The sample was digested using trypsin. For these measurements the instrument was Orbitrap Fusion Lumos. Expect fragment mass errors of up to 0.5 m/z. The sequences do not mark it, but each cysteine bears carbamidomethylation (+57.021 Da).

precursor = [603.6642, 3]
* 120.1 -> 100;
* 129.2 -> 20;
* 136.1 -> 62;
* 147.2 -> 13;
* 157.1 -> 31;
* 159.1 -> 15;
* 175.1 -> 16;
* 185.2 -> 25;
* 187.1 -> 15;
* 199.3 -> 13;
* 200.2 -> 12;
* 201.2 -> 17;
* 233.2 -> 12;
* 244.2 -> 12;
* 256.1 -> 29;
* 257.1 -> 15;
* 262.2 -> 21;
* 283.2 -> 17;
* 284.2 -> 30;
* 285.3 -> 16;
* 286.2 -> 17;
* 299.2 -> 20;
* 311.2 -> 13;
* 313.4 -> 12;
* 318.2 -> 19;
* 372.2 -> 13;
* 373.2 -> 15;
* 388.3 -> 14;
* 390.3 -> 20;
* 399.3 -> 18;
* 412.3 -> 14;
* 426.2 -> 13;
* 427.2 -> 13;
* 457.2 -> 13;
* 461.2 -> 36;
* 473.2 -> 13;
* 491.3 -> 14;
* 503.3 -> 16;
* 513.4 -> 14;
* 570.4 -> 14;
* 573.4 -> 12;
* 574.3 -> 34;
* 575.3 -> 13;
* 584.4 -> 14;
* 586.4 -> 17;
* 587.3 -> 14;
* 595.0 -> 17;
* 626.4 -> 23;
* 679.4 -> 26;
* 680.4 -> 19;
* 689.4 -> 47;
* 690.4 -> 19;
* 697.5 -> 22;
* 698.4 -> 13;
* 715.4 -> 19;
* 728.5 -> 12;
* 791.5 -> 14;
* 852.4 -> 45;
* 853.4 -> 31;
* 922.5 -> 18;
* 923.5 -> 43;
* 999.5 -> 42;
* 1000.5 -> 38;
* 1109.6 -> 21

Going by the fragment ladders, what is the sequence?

The precursor's neutral mass is 1807.971 Da, given m/z 603.6642 and charge 3+.

Start at 19.018 (water plus a proton) and follow the y series from the C-terminus:
y1 147.2: +128.2 = K/Q
y2 262.2: +115.0 = D
y3 390.3: +128.1 = K/Q
y4 461.2: +70.9 = A
y5 574.3: +113.1 = L/I
y6 689.4: +115.1 = D
y7 852.4: +163.0 = Y
y8 999.5: +147.1 = F
MH+ minus the last y ion: 809.5 = an unresolved gap

b-ion series, N-terminus onward, starting at 1.007 (a proton):
b2 185.2: +184.2 = tentatively A + L/I, or P + S, order unknown
b3 286.2: +101.0 = T
b4 399.3: +113.1 = L/I
b6 626.4: +227.1 = tentatively A + R, or K/Q + V, or L/I + N, order unknown
b7 697.5: +71.1 = A

Between the cleavages of b 697.5 and y 999.5, by the precursor mass: 113.0 = L/I

The steps fix [184.2 Da]TL[227.1 Da]ALFYDLA(K/Q)D(K/Q), where a mass stands for residues that they leave open. L stands for leucine or isoleucine, which have the same mass.

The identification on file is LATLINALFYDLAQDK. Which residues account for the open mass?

184.2 Da is LA, whose residues add up to 184.121.
227.1 Da is IN, whose residues add up to 227.127.
The peptide's calculated mass is 1807.972 Da.

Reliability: 0.99
Labelled peaks: {"imm. F": 120.1, "imm. Y": 136.1, "y1": 147.2, "a2": 157.1, "b2": 185.2, "y2": 262.2, "b3": 286.2, "y3-H2O": 372.2, "y3-NH3": 373.2, "y3": 390.3, "b4": 399.3, "y4": 461.2, "y5": 574.3, "y5 iso1": 575.3, "b6": 626.4, "b7-H2O": 679.4, "y6": 689.4, "y6 iso1": 690.4, "b7": 697.5, "b7 iso1": 698.4, "y7": 852.4, "y7 iso1": 853.4, "y8": 999.5}